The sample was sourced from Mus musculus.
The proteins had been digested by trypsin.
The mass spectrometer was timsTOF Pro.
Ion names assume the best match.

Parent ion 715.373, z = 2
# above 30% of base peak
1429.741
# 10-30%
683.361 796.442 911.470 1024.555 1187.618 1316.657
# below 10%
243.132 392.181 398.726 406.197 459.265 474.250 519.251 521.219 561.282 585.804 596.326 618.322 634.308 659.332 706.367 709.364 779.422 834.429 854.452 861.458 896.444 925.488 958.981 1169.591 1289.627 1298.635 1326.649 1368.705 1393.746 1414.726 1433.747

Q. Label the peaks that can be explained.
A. 459.27: y4, 596.33: y5 +H, 683.36: y6 +S, 796.44: y7 +L, 398.73: y7^2, 911.47: y8 +D, 1024.56: y9 +L, 1187.62: y10 +Y, 1316.66: y11 +E, 243.13: b2 +IE, 406.20: b3 +Y, 634.31: b5 +LD, 834.43: b7 +LS, 779.42: y7-NH3, 585.80: y10-NH3^2, 1298.64: y11-H2O, 706.37: precursor-H2O^2, 1429.74: precursor, 392.18: internal YLD

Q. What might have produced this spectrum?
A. IEYLDLSHNGLR
Conf.: 0.99
Probably mixed in: ARPFPDGLAEDIDKGEVSAR, charge 3, m/z 715.03; its peaks: 618.32: y6, 854.45: b8, 925.49: b9, 1289.63: y12